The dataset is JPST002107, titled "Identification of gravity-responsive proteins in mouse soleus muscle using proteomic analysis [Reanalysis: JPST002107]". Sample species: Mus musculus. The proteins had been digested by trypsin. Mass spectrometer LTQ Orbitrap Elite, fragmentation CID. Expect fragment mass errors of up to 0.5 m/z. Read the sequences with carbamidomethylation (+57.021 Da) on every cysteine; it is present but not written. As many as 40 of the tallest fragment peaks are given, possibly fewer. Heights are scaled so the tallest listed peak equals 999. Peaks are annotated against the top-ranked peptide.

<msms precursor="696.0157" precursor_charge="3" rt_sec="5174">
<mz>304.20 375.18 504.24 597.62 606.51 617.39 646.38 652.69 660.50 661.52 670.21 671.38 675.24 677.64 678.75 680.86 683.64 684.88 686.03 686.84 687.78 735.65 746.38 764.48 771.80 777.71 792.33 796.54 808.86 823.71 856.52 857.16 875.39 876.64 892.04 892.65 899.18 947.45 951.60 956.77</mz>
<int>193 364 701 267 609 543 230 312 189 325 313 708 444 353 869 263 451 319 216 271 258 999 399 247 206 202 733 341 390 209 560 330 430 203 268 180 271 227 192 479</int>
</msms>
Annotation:
- 304.20: y2
- 375.18: y3
- 504.24: y4
- 617.39: y5
- 746.38: y6
- 875.39: y7
- 606.51: b10²⁺
- 735.65: b12²⁺
- 792.33: b13²⁺
- 856.52: b14²⁺
- 892.04: b15²⁺
- 956.77: b16²⁺
- 947.45: b16-H2O²⁺
Leading candidate: ELQARIEELEEEIEAER
Estimated probability: 45%
Close rivals: ELQARIEELEEELEAER (confidence 45%)